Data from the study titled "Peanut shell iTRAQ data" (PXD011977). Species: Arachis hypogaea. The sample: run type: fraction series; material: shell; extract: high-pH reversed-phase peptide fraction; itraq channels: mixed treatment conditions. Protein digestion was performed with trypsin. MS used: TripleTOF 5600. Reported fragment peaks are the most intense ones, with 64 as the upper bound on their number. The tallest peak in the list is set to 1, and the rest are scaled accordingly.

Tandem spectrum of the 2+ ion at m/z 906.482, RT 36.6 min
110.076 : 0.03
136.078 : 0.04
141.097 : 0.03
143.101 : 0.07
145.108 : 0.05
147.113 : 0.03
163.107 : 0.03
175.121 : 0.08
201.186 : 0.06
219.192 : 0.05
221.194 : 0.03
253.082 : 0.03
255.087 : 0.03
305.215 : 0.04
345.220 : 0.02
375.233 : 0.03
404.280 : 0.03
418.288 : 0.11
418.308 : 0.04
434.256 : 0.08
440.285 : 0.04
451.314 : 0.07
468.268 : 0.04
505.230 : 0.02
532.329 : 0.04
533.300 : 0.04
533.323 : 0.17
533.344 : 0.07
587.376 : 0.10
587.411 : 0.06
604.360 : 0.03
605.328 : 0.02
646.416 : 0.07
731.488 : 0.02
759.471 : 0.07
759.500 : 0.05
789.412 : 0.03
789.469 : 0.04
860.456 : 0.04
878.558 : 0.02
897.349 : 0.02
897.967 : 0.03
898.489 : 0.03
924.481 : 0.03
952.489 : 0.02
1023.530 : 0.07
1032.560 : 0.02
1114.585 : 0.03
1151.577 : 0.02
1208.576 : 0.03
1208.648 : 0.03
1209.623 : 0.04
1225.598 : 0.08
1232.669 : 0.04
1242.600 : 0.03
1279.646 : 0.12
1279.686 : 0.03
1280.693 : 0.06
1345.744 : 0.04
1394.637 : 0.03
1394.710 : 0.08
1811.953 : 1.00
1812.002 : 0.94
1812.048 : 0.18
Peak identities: 175.121 y1 +R | 375.233 y3 +SL | 587.376 y5 +LV | 1208.648 y11 | 1279.646 y12 +A | 1394.710 y13 +D | 533.323 b2 +(+304.21)-ID | 604.360 b3 +A | 952.489 b6 +GQY | 1023.530 b7 +A | 1225.598 b9 +SD | 1208.576 b9-NH3 | 897.967 precursor-NH3^2+ | 136.078 Imm-Y
Best hit: (+304.21)-IDAGQYASDLVSLR - high
Bonds covered: 8 of 13
Precursor neutral mass: 1810.949 Da
Order not shown by the fragments: G4-Y6, S8-D9, L10-V11, S12-L13